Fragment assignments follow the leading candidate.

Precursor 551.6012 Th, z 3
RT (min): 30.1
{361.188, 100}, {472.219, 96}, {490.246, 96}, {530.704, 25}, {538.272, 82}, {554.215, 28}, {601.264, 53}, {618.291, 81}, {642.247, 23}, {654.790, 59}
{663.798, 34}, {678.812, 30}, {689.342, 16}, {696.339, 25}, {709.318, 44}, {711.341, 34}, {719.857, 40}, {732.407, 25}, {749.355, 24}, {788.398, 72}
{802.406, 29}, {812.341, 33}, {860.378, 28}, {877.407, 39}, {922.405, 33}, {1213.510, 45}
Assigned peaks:
| m/z | ion |
|---|---|
| 361.188 | y3 |
| 618.291 | y5 |
| 788.398 | y7 |
| 1213.510 | y11 |
| 663.798 | y12^2 |
| 922.405 | b9 |
| 472.219 | y4-H2O |
| 601.264 | y5-NH3 |
| 654.790 | y12-H2O^2 |
| 711.341 | y13-H2O^2 |
Best candidate: NVIIANSEGIQEADR with an aluminium ion in place of three protons (+23.958 Da); the site is not settled
Certainty: low
Precursor neutral mass: 1651.782 Da

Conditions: Taxonomy: Arabidopsis thaliana. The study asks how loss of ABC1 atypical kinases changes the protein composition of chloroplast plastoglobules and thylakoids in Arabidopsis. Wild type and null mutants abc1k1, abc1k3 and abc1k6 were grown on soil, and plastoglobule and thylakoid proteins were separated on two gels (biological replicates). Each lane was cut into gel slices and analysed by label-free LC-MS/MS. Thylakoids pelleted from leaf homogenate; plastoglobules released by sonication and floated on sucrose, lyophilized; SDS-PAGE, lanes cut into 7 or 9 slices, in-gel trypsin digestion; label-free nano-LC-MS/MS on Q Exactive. Conditions of this sample: strain: Col-0; time: 2.5 weeks growth; medium: soil, 16 hour photoperiod. Proteins were cut into peptides with trypsin. The experiment used Q Exactive as its mass spectrometer.